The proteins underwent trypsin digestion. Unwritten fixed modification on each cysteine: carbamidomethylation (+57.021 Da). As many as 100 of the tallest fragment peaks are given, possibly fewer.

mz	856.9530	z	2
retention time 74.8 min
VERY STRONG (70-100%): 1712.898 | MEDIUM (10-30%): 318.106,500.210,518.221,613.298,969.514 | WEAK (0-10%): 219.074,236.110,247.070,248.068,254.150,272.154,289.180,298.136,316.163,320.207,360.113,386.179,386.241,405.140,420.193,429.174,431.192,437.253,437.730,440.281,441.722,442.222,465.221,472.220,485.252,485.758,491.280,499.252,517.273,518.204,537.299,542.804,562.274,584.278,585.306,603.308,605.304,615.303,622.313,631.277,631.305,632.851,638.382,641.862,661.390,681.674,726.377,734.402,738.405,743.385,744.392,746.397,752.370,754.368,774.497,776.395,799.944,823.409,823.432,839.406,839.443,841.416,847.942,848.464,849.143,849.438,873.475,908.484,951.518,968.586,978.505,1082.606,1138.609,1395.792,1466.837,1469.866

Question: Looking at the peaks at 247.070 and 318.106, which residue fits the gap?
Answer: Between the peaks lies a gap of 71.036, matching alanine (A), for which the residue mass is 71.037.

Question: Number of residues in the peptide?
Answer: It has 16 residues.

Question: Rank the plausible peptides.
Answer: DMALSILPHLMTTAAK (0.99)

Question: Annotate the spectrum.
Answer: 1712.90: precursor, 969.51: y9, 500.21: b5-H2O, 318.11: b3, 613.30: b6-H2O, 518.22: b5, 431.19: b4, 631.31: b6, 1082.61: y10, 622.31: y6, 744.39: b7, 641.86: y12++, 1466.84: y14, 726.38: b7-H2O, 247.07: b2, 1395.79: y13, 219.07: a2, 491.28: y5, 978.51: b9, 632.85: y12-H2O++, 605.30: y6-NH3, 485.25: y9++, 485.76: y9++ isotope, 847.94: precursor-H2O++, 951.52: y9-H2O, 272.15: y3-NH3, 537.30: b10-H2O++, 289.18: y3, 823.43: b8-H2O

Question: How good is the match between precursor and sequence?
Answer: m/z calculated: 856.9573. Resulting error: -5.0 ppm.

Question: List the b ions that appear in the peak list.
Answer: b2, b3, b4, b5, b6, b7 and b9.

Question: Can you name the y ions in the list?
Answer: y3, y5, y6, y9, y10, y12, y13 and y14.

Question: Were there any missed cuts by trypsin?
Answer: Zero.